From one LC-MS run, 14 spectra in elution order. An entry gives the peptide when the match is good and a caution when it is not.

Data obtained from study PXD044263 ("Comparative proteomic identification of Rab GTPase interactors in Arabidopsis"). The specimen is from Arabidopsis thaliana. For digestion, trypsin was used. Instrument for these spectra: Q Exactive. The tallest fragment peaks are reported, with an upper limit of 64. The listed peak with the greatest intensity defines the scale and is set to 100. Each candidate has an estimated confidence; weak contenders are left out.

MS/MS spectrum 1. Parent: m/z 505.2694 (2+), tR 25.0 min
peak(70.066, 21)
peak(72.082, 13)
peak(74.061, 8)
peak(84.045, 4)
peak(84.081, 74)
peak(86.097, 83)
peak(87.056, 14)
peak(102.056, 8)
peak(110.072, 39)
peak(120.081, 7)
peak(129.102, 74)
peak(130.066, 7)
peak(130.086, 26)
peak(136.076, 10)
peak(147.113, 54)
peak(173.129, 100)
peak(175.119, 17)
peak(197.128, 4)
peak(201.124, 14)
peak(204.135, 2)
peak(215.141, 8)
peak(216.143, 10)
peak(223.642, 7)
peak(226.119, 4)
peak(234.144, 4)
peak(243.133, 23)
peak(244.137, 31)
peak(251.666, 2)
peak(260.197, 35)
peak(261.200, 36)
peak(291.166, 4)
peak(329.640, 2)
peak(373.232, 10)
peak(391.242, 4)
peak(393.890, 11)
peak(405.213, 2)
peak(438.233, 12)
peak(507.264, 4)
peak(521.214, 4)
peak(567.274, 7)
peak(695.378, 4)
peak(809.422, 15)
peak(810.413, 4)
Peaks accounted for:
147.11 → y1+ +K
234.14 → y2+ +S
291.17 → y3+ +G
438.23 → y4+ +F
567.27 → y5+ +E
695.38 → y6+ +K
809.42 → y7+ +N
405.21 → y7++
201.12 → b2+ +SL
129.10 → y1-H2O+
130.09 → y1-NH3+
173.13 → a2+
84.05 → E-H2O immonium
84.08 → K-NH3 immonium
86.10 → L/I immonium
87.06 → N immonium
102.06 → E immonium
120.08 → F immonium
Ranking:
  SLNKEFGSK, 0.99
Calculated monoisotopic mass: 1008.5240 Da
Explained intensity: 62%

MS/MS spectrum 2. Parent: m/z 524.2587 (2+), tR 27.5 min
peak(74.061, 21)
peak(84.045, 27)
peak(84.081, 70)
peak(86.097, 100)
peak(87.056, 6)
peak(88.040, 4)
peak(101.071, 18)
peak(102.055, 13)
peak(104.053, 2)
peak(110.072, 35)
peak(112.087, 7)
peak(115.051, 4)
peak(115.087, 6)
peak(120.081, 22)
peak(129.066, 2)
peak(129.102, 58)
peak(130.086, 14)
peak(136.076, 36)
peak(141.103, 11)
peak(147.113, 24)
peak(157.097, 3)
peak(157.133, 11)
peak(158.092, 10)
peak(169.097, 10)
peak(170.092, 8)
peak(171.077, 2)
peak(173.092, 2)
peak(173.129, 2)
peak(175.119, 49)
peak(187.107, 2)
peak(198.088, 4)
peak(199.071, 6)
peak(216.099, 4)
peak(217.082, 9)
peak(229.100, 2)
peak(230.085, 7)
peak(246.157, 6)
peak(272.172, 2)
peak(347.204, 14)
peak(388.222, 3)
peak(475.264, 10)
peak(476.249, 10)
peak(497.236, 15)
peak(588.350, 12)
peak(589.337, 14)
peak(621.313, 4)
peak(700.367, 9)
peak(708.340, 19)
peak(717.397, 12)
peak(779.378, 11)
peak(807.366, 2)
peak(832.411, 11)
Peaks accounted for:
175.12 → y1+ +R
246.16 → y2+ +A
347.20 → y3+ +T
476.25 → y4+ +Q(deam)
589.34 → y5+ +L
717.40 → y6+ +Q
832.41 → y7+ +D
115.05 → b2+ +GG
216.10 → b3+ +T
158.09 → y1-NH3+
700.37 → y6-NH3+
198.09 → b3-H2O+
87.06 → a2+
74.06 → T immonium
84.05 → Q-NH3 immonium
86.10 → L/I immonium
88.04 → D immonium
101.07 → Q immonium
112.09 → R-NH3 immonium
Ranking:
  GGTDQLQ(deam)TAR, 0.90
  GGTDQ(deam)LQTAR, 0.05
Calculated monoisotopic mass: 1046.4993 Da
Explained intensity: 43%
Protein match: Syntaxin-121 (SYP121, Q9ZSD4)

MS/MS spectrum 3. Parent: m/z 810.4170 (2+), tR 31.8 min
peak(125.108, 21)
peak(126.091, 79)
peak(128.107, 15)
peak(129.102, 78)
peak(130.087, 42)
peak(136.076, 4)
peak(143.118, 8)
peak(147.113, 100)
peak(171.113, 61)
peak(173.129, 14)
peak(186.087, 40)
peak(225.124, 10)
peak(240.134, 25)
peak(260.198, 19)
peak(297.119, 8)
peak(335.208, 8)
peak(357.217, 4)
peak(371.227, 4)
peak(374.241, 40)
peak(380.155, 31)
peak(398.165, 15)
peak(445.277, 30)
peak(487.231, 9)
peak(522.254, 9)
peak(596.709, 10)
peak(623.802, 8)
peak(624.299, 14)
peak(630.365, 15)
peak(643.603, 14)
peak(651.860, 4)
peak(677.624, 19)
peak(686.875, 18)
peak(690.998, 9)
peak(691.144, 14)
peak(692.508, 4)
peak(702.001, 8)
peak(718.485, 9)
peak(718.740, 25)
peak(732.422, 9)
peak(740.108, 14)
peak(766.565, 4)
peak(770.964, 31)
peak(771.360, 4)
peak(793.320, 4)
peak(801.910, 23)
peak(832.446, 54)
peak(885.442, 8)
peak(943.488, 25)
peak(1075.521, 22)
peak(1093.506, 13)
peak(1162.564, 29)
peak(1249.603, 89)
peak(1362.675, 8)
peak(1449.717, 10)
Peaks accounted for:
147.11 → y1+ +K
260.20 → y2+ +I
374.24 → y3+ +N
445.28 → y4+ +A
630.37 → y6+ +AN
832.45 → y8+ +TT
1075.52 → y10+ +DQ
1162.56 → y11+ +S
1249.60 → y12+ +S
1362.68 → y13+ +I
1449.72 → y14+ +S
171.11 → b1+ +(ac)-K
371.23 → b3+ +SI
623.80 → b12++
129.10 → y1-H2O+
130.09 → y1-NH3+
357.22 → y3-NH3+
943.49 → y9-NH3+
240.13 → b2-H2O+
771.36 → b7-NH3+
487.23 → b9-NH3++
522.25 → b10-H2O++
143.12 → a1+
801.91 → precursor-NH3++
186.09 → AN internal
Ranking:
  (ac)-KSISSDQTTANANIK, 0.90
Calculated monoisotopic mass: 1618.8162 Da
Explained intensity: 64%

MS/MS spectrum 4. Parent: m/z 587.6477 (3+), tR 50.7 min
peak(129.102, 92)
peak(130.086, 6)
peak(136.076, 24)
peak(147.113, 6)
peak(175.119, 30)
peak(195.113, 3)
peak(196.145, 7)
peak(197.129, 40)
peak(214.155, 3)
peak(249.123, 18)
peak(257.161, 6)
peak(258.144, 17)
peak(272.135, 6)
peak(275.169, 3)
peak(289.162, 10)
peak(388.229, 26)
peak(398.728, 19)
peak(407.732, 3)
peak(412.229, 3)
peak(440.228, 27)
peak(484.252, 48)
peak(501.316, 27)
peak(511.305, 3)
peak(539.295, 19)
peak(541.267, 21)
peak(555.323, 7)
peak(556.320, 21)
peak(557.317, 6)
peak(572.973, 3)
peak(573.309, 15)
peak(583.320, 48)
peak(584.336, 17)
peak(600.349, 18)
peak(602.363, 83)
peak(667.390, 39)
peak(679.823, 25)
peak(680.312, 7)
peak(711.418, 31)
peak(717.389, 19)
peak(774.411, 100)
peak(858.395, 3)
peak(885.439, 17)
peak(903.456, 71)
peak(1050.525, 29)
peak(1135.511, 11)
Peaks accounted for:
175.12 → y1+ +R
289.16 → y2+ +N
388.23 → y3+ +V
501.32 → y4+ +L
602.36 → y5+ +T
717.39 → y6+ +D
774.41 → y7+ +G
903.46 → y8+ +E
1050.53 → y9+ +F
484.25 → b4+
583.32 → b5+ +V
711.42 → b6+ +K
272.14 → y2-NH3+
885.44 → y8-H2O+
555.32 → a5+
Ranking:
  (+26)-TRAEVKFEGDTLVNR, 0.85
Calculated monoisotopic mass: 1759.9217 Da
Explained intensity: 53%
Protein match: Green fluorescent protein (GFP, P42212)

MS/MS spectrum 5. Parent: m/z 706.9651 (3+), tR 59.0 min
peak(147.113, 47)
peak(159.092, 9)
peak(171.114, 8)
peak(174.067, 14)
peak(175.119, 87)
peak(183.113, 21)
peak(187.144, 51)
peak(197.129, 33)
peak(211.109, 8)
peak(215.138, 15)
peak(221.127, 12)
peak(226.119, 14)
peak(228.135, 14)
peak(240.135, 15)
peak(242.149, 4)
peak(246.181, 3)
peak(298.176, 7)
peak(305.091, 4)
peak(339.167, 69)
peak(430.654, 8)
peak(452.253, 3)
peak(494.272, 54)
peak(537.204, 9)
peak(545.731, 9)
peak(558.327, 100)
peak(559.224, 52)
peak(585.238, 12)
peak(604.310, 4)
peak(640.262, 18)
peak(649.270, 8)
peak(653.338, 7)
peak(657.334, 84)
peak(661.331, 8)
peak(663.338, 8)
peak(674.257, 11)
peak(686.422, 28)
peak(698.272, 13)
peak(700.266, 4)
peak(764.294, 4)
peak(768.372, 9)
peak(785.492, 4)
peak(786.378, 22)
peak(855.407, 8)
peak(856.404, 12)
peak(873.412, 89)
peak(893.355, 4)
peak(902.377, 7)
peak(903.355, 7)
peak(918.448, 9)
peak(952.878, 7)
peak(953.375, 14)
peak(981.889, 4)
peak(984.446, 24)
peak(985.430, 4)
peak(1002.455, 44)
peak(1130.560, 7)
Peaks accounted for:
175.12 → y1+ +R
494.27 → y4+ +GYV
657.33 → y5+ +Y
786.38 → y6+ +E
873.41 → y7+ +S
1002.46 → y8+ +E
1130.56 → y9+ +K
649.27 → y10++ +E(ca)
764.29 → y12++ +DD
952.88 → y15++ +TFE
215.14 → b2+ +LT
559.22 → b9++
768.37 → y6-H2O+
855.41 → y7-H2O+
984.45 → y8-H2O+
985.43 → y8-NH3+
640.26 → y10-H2O++
698.27 → y11-NH3++
893.36 → y14-H2O++
197.13 → b2-H2O+
298.18 → b3-H2O+
187.14 → a2+
953.38 → y15++ isotope
Ranking:
  LTTFEDDEKESEYGYVR and a calcium ion in place of two protons (+37.947 Da), position not fixed by the fragments, 0.90
Protein match: V-type proton ATPase catalytic subunit A (VHA-A, O23654)

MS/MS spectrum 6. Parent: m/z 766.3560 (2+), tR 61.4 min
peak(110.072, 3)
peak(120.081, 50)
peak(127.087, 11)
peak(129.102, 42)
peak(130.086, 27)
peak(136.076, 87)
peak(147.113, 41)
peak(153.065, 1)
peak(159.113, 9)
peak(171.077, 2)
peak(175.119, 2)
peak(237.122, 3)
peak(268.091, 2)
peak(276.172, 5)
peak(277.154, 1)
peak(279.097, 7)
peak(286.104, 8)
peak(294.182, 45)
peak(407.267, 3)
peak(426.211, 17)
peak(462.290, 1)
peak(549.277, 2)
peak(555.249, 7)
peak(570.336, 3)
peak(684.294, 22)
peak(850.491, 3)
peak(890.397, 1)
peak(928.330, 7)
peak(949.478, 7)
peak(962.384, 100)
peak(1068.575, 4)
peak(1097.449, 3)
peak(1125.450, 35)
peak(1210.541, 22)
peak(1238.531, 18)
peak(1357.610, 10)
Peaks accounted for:
147.11 → y1+ +K
294.18 → y2+ +F
407.27 → y3+ +L
570.34 → y4+ +Y
426.21 → b3+ +RPD(cam)
555.25 → b4+ +E
684.29 → b5+ +E
962.38 → b7+ +YD
1125.45 → b8+ +Y
1238.53 → b9+ +L
129.10 → y1-H2O+
130.09 → y1-NH3+
276.17 → y2-H2O+
277.15 → y2-NH3+
1357.61 → y10-H2O+
1097.45 → a8+
1210.54 → a9+
279.10 → YD internal
120.08 → F immonium
136.08 → Y immonium
Ranking:
  RPD(cam)EEYDYLFK, 0.60
  (cam)-RPDEEYDYLFK, 0.10

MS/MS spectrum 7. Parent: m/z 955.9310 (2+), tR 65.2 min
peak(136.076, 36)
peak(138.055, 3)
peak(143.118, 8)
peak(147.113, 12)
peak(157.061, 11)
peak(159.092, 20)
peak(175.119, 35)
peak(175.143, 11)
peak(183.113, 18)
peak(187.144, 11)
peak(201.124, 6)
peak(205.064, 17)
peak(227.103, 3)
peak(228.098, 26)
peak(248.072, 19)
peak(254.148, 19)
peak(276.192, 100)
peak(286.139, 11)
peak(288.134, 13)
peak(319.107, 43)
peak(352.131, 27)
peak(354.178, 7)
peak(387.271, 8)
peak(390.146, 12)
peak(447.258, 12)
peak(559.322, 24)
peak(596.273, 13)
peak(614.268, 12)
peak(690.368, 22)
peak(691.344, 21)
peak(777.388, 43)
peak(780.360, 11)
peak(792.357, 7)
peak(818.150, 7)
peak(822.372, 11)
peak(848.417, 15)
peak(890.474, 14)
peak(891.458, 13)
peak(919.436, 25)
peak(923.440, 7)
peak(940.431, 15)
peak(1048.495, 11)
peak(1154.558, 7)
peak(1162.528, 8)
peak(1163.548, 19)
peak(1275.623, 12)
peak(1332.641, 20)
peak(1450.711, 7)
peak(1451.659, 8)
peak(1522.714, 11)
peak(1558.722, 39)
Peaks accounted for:
175.12 → y1+ +R
387.27 → y3+ +VL
559.32 → y5+ +GD
848.42 → y8+ +SSD
919.44 → y9+ +A
1048.50 → y10+ +E
1162.53 → y11+ +N
1275.62 → y12+ +L
1332.64 → y13+ +G
1558.72 → y15+ +PE
205.06 → b2+ +M(ox)G
352.13 → b3+ +F
288.13 → b3-CH4SO+
923.44 → precursor-CH4SO++
Ranking:
  M(ox)GFPEGLNEASSDGDVLR as its M+1 isotope, 0.99
Calculated monoisotopic mass: 1908.8524 Da
Explained intensity: 29%

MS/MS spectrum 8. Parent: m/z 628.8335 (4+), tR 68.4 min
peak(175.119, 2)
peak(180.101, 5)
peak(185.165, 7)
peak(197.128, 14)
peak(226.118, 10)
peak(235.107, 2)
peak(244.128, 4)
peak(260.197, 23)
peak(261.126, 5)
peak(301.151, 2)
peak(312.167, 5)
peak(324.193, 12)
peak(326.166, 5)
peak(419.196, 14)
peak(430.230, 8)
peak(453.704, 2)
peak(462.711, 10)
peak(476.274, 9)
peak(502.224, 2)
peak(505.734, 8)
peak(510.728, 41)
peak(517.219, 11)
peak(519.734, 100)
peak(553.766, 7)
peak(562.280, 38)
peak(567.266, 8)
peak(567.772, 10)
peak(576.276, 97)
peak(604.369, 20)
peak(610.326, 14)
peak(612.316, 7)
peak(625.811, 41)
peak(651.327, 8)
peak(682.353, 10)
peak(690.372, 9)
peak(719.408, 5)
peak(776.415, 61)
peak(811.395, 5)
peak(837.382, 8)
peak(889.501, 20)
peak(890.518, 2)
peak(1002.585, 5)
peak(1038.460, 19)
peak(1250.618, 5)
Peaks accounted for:
260.20 → y2+ +LK
476.27 → y4+ +TD
604.37 → y5+ +K
776.42 → y7+ +GN(deam)
889.50 → y8+ +I
1002.59 → y9+ +L
651.33 → b5+
326.17 → b5++
837.38 → b7+ +AD
419.20 → b7++
462.71 → b8++ +S
1038.46 → b9+ +N
519.73 → b9++
576.28 → b10++ +I
1250.62 → b11+ +V
625.81 → b11++
682.35 → b12++ +I
453.70 → b8-H2O++
510.73 → b9-H2O++
567.27 → b10-H2O++
244.13 → N(deam)K internal
261.13 → IM(ox) internal
301.15 → GN(deam)K internal
567.77 → b10-H2O++ isotope
Ranking:
  ELRDHADSNIVIM(ox)LIGN(deam)KTDLK, 0.98
Calculated monoisotopic mass: 2511.3003 Da
Explained intensity: 75%

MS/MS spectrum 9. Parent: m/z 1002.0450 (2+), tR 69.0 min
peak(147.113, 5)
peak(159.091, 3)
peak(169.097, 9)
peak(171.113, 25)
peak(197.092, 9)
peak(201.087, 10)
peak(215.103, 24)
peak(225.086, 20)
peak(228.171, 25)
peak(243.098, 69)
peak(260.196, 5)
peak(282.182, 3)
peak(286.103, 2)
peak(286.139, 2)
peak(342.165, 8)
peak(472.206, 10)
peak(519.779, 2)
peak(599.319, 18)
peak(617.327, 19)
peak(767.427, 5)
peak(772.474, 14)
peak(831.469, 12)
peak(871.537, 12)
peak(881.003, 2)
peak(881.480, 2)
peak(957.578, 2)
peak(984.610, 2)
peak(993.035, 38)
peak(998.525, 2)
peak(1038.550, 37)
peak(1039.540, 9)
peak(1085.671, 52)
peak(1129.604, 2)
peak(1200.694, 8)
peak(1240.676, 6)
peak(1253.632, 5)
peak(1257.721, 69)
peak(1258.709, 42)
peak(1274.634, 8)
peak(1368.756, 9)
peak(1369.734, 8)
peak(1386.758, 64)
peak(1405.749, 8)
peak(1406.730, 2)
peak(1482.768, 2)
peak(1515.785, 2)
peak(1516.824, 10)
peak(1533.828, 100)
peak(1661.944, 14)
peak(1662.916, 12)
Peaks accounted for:
147.11 → y1+ +K
260.20 → y2+ +L
772.47 → y6+
871.54 → y7+ +V
984.61 → y8+ +L
1085.67 → y9+ +T
1200.69 → y10+ +D
1257.72 → y11+ +G
1386.76 → y12+ +E
1533.83 → y13+ +F
767.43 → y13++
1661.94 → y14+ +K
831.47 → y14++
881.00 → y15++ +V
243.10 → b2+ +(ac)-AE
342.17 → b3+ +V
617.33 → b5+ +KF
1240.68 → y11-NH3+
1368.76 → y12-H2O+
1369.73 → y12-NH3+
1516.82 → y13-NH3+
225.09 → b2-H2O+
599.32 → b5-H2O+
215.10 → a2+
993.04 → precursor-H2O++
228.17 → VK internal
Ranking:
  (ac)-AEVKFEGDTLVNRIELK, 0.85
Calculated monoisotopic mass: 2002.0735 Da
Explained intensity: 74%
Protein match: Green fluorescent protein (GFP, P42212)

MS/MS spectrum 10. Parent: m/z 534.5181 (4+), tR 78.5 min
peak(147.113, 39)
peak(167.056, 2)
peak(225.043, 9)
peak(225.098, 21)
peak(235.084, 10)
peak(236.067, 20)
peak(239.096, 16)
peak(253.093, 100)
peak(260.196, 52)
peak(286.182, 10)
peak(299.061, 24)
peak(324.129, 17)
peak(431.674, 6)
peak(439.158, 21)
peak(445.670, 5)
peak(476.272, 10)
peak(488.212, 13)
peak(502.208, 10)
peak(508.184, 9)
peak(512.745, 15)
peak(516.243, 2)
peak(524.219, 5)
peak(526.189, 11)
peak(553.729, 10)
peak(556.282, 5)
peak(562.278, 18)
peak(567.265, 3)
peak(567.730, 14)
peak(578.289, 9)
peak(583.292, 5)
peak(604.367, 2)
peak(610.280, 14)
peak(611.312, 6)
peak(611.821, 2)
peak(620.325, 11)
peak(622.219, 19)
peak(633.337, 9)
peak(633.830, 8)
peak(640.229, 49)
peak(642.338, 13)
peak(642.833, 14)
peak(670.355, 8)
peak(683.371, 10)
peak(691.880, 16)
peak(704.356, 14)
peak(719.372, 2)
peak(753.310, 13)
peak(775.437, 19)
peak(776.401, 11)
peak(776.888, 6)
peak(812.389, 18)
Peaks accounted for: none
Ranking: no reliable match

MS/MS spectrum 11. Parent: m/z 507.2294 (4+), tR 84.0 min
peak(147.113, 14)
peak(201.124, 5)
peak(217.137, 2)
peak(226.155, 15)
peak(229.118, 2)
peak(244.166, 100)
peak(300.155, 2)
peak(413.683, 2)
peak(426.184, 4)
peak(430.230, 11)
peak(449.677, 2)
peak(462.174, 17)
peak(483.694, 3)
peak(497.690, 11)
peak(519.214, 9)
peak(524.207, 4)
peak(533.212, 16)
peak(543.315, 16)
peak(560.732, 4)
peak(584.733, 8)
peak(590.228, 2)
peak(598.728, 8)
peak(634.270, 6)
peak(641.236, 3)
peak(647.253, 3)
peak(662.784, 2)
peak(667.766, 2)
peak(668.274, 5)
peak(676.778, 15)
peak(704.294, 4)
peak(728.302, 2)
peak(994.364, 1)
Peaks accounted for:
147.11 → y1+ +K
244.17 → y2+ +P
430.23 → y4+ +AD
543.32 → y5+ +L
229.12 → b2+ +VE
226.16 → y2-H2O+
201.12 → a2+
300.16 → AID internal
Ranking:
  VENQDAIDAAMVGMLADPK, carrying a calcium ion in place of two protons (+37.947 Da) at an undetermined site, 0.40

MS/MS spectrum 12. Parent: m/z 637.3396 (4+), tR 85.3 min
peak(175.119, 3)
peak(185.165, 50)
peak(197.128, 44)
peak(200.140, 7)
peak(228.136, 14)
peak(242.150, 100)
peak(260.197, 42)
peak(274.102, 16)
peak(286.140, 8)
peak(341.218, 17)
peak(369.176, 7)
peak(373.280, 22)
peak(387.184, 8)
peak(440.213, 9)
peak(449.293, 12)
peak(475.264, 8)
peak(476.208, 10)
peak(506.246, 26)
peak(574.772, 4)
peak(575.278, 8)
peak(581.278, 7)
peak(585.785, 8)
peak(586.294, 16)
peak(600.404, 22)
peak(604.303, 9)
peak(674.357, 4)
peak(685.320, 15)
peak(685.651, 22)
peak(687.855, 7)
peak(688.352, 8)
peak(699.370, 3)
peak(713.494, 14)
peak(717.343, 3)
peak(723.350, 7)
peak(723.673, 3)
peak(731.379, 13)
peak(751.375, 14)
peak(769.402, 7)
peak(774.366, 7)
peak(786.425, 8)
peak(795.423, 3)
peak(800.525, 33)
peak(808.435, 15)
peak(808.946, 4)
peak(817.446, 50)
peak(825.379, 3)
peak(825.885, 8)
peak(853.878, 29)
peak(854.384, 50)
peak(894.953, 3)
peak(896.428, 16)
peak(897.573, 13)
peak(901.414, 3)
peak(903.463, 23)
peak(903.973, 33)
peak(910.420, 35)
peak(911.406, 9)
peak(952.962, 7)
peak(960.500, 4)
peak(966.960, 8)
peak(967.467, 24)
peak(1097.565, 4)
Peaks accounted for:
260.20 → y2+ +IK
373.28 → y3+ +L
600.40 → y5+ +NI
713.49 → y6+ +L
800.53 → y7+ +S
897.57 → y8+ +P
449.29 → y8++
817.45 → y15++
903.46 → y17++ +GD
731.38 → y21+++
242.15 → b3+ +AAV
825.38 → b17++
808.44 → y15-H2O++
808.95 → y15-NH3++
894.95 → y17-NH3++
274.10 → GDT internal
286.14 → IGD internal
341.22 → LNI internal
387.18 → IGDT internal
903.97 → y17++ isotope
Ranking:
  AAVIGDTIGDPLKDTSGPSLNILIK + a calcium ion in place of two protons (+37.947 Da) (site open), 0.40

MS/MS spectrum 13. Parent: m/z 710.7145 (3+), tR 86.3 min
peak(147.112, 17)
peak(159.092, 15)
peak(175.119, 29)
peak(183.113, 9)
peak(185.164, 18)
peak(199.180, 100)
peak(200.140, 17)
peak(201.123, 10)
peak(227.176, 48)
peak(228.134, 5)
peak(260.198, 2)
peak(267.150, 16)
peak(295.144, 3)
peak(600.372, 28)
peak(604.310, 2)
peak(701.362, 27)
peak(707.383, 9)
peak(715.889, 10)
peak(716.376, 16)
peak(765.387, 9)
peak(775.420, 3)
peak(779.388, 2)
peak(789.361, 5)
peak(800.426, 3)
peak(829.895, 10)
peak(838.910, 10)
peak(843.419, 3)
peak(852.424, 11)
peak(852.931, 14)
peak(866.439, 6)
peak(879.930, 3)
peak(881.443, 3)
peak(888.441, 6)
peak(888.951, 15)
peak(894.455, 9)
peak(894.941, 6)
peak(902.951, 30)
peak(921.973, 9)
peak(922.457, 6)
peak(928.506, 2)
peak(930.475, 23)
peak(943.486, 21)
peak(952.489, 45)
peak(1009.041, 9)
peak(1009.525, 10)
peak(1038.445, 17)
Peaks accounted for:
147.11 → y1+ +K
600.37 → y6+
852.42 → y16++
902.95 → y17++ +T
952.49 → y18++ +V
227.18 → b2+ +II
843.42 → y16-H2O++
943.49 → y18-H2O++
199.18 → a2+
183.11 → VT-H2O internal
201.12 → VT internal
159.09 → W immonium
852.93 → y16++ isotope
Ranking:
  IIVTSADVLHSWAVPSLGVK with a calcium ion in place of two protons (+37.947 Da) (unlocalised), 0.40

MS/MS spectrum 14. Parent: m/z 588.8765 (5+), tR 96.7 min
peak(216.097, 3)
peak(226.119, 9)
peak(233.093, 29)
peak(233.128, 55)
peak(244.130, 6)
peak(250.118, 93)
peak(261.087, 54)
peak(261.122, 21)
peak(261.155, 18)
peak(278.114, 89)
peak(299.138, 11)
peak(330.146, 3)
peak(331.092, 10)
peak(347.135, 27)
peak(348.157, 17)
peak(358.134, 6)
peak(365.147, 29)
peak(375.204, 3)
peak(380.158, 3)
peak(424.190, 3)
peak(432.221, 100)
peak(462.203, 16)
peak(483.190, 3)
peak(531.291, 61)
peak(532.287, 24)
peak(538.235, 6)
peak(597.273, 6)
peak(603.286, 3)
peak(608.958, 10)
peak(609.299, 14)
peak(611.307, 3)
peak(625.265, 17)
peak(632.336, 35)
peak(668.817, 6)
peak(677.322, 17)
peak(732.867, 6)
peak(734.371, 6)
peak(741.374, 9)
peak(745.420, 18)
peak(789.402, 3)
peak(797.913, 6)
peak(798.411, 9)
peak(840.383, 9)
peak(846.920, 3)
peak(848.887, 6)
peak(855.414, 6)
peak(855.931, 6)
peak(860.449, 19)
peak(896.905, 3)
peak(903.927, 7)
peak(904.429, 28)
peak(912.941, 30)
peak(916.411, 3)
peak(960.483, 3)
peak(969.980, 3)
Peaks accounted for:
261.16 → y2+ +NK
375.20 → y3+ +N
432.22 → y4+ +G
531.29 → y5+ +V
632.34 → y6+ +T
745.42 → y7+ +L
860.45 → y8+ +D
677.32 → y12++
741.37 → y13++ +K
797.91 → y14++ +L
855.41 → y15++ +D
912.94 → y16++ +D
608.96 → y16+++
278.11 → b2+ +NY
365.15 → b3+ +S
462.20 → b4+ +P
625.27 → b5+ +Y
244.13 → y2-NH3+
668.82 → y12-NH3++
732.87 → y13-NH3++
789.40 → y14-NH3++
846.92 → y15-NH3++
903.93 → y16-H2O++
904.43 → y16-NH3++
960.48 → y17-H2O++
261.09 → b2-NH3+
347.14 → b3-H2O+
250.12 → a2+
597.27 → a5+
216.10 → NT internal
233.13 → PY-CO internal
261.12 → PY internal
330.15 → YSP-H2O internal
348.16 → YSP internal
424.19 → PYY internal
538.24 → PYYN internal
798.41 → y14++ isotope
Ranking:
  NYSPYYNTIDDLKDQIVDLTVGNNK + a calcium ion in place of two protons (+37.947 Da) (site open), 0.90
Protein match: Keratin, type I cytoskeletal 9 (KRT9, P35527)